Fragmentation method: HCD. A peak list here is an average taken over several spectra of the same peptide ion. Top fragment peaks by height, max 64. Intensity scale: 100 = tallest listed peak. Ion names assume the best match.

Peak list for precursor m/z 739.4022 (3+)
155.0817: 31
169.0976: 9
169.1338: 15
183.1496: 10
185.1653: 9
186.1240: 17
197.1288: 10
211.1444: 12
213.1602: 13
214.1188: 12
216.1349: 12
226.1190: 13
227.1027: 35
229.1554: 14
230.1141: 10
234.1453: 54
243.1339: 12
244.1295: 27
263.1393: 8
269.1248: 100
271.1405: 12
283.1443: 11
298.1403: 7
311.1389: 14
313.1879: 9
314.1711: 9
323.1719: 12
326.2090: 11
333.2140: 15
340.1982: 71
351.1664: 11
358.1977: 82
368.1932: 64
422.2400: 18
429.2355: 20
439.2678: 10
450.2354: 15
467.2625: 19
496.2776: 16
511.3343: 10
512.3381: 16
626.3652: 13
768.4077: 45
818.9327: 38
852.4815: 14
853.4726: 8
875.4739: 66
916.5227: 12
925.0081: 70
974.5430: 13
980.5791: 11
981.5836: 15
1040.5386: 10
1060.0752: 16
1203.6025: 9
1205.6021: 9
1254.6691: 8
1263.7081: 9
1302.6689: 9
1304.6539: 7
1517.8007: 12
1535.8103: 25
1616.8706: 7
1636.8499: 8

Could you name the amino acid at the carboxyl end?
K = lysine.

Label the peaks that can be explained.
b3 269.12
a4 340.20
y16(2+) 925.01
y15(2+) 875.47
b4 368.19
y2 234.15
y13(2+) 768.41
y14(2+) 818.93
b2 155.08
y13 1535.81
b5 467.26
internal NV-28 186.12
y4 496.28
y19(2+) 1060.08
y3 333.21
b5-17 450.24
internal VL 213.16
y17(2+) 974.54
y2-18 216.13
y13-18 1517.80
internal GNV 271.14
internal NV 214.12
b4-17 351.17
a5 439.27
internal NVV 313.19
internal VL-28 185.17
internal YV 263.14
y14 1636.85

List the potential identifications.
{"PGNVVLTPTILRDSQEYVSK": "very high"}

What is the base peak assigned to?
Assignment for m/z 269.1248: b3, i.e. the first 3 residues (PGN), charge 1+.

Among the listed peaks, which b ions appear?
b2, b3, b4 and b5.

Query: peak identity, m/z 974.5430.
The peak at m/z 974.5430 is y17(2+): the last 17 residues (VVLTPTILRDSQEYVSK), charge 2+.